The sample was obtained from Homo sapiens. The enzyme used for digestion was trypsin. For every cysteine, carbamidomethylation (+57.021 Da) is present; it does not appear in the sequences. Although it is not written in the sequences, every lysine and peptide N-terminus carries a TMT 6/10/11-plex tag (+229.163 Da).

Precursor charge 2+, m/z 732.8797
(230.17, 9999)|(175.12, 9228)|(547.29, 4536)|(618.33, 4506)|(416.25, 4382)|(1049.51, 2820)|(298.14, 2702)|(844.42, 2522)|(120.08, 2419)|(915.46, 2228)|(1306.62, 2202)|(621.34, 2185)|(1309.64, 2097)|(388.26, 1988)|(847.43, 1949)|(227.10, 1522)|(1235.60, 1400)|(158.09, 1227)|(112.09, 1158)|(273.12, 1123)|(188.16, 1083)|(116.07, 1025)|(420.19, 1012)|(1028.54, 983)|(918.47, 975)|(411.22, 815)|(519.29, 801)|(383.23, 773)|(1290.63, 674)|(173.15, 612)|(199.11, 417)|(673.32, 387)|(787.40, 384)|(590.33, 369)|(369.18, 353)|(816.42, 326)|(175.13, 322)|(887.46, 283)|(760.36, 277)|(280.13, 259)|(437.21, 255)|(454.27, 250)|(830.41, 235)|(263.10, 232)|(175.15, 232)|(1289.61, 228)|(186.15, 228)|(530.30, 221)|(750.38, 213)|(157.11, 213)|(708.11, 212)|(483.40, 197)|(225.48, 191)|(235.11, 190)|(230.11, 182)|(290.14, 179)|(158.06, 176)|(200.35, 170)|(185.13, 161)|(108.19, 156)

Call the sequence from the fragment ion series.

At charge 2+, a precursor m/z of 732.8797 gives a neutral mass of 1463.745 Da.

y ladder as read from the C-terminus, with water plus a proton (19.018) as the base:
y1 175.12: +156.10 = R
y2 290.14: +115.02 = D
y3 437.21: +147.07 = F
y5 621.34: +184.13 = maybe A + L/I; order not shown
y6 750.38: +129.04 = E
y7 847.43: +97.05 = P
y8 918.47: +71.04 = A
y9 1049.51: +131.04 = M
MH+ minus the last y ion: 415.24 = W with the terminal +229.16

b series, N-terminal end first, starting from the mass of a proton (1.007):
b1 416.25: +415.24 = W with the terminal +229.16
b2 547.29: +131.04 = M
b3 618.33: +71.04 = A
b5 844.42: +226.09 = maybe E + P; order not shown
b6 915.46: +71.04 = A
b7 1028.54: +113.08 = L/I
b9 1290.63: +262.09 = maybe D + F, or M + M; order not shown
MH+ minus water minus the last b ion: 156.11 = R

Calculated mass 1463.743 Da; matched peptide WMAPEALFDR. Caveat: nothing in these steps tells L from I.

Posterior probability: 99%
Peak annotations:
ion	m/z
whole tag	230.17
y1+	175.12
b2+	547.29
b3+	618.33
b1+	416.25
y9+	1049.51
internal APE	298.14
b5+	844.42
immonium F	120.08
b6+	915.46
y5+	621.34
a1+	388.26
y7+	847.43
internal PE	227.10
y1-NH3+	158.09
immonium R-NH3	112.09
y2-NH3+	273.12
y3-NH3+	420.19
b7+	1028.54
y8+	918.47
internal PEAL	411.22
a2+	519.29
b9+	1290.63
internal PE-CO	199.11
internal PEALFD	673.32
a3+	590.33
internal APEA	369.18
a6+	887.46
internal APE-H2O	280.13
y3+	437.21
y7-NH3+	830.41
internal FD	263.10
y6+	750.38
y1-H2O+	157.11
internal FD-CO	235.11
y2+	290.14
internal AL	185.13